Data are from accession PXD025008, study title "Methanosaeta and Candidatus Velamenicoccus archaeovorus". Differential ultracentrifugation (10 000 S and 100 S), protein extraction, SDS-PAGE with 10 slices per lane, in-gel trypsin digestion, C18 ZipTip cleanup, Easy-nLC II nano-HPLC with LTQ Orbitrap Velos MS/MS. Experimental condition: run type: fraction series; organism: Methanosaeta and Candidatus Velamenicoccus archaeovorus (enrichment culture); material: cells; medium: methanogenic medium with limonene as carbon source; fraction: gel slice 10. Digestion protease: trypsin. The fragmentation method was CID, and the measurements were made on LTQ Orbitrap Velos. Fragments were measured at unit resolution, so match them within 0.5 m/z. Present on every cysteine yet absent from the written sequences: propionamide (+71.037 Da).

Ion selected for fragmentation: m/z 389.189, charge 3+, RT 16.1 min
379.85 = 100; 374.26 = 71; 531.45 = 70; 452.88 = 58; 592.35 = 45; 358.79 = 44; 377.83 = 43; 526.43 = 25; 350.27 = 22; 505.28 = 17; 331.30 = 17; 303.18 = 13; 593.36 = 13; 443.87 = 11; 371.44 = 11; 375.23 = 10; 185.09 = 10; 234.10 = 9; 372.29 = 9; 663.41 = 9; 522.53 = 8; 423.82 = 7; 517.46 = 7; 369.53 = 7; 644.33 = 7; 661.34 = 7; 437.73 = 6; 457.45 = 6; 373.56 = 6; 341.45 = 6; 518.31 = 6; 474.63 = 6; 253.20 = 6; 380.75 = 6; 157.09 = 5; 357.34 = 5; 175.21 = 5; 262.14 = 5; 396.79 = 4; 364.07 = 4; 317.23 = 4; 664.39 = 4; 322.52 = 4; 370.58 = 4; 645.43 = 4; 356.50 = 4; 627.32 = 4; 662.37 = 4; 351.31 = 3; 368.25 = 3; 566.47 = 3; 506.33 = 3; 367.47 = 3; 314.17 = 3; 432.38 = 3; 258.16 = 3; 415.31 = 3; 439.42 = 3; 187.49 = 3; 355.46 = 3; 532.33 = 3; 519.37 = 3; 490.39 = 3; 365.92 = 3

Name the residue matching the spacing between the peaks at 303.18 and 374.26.
The gap comes to 71.08. The residue that fits is alanine (A), residue mass 71.04.

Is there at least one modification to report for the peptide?
The answer is no.

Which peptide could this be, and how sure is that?
NFRNEMAQR (prob. 99%)

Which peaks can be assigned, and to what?
y3 (374.26), y7++ (452.88), y8++ (526.43), y4 (505.28), b5++ (331.30), y2 (303.18), y7-H2O++ (443.87), y3 iso1 (375.23), a2 (234.10), b5 (661.34), y1 (175.21), b2 (262.14), b5 iso1 (662.37), y4 iso1 (506.33)

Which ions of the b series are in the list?
b2 and b5.

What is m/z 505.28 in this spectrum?
mz=505.28; ion=y4; description=the last 4 residues (MAQR), charge 1+

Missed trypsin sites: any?
Missed sites: 1, after R3.

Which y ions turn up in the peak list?
y1, y2, y3, y4, y7 and y8.